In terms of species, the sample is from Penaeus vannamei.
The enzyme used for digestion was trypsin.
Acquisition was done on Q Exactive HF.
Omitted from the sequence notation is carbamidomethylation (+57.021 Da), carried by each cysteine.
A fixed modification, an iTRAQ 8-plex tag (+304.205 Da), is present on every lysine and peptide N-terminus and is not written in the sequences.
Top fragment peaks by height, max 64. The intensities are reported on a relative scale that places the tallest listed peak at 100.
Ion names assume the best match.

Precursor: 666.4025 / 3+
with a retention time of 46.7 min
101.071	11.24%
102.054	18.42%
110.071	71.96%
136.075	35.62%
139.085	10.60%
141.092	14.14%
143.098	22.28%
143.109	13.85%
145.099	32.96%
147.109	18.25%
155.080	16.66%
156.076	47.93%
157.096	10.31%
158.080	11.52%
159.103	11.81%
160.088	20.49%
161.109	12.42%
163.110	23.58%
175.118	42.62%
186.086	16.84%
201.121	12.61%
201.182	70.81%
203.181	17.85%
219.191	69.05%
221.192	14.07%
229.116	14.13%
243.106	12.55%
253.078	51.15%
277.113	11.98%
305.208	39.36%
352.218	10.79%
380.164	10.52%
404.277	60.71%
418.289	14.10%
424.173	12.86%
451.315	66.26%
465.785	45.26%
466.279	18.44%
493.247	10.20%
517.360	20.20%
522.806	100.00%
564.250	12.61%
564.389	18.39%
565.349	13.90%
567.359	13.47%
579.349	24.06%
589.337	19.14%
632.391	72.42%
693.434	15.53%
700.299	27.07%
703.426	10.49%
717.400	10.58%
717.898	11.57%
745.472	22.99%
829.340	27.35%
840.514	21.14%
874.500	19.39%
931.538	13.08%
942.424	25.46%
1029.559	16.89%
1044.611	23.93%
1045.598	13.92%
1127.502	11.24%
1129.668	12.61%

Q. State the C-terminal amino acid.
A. Lysine [K].

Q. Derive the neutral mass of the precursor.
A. Computed: 1996.186 Da. Method: (m/z − 1.00728) × 3.

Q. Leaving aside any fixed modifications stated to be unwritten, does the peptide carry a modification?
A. No, none to report.

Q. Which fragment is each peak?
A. {"y1": 451.32, "y2": 564.39, "y3": 693.43, "y4": 840.51, "b3": 703.43, "b3(2+)": 352.22, "b5(2+)": 465.79, "b6": 1044.61, "b6(2+)": 522.81, "b7(2+)": 579.35, "b9(2+)": 717.40, "y7-H2O(2+)": 589.34, "imm Q": 101.07, "imm E": 102.05, "b9(2+) M+1": 717.90}

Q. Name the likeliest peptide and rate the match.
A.
1) RIEVQNIFEIK - almost certain

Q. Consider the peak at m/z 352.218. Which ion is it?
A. The signal at m/z 352.218 is annotated b3(2+): the first 3 residues (RIE), charge 2+.

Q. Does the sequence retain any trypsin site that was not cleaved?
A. Total missed: 1 (after R1).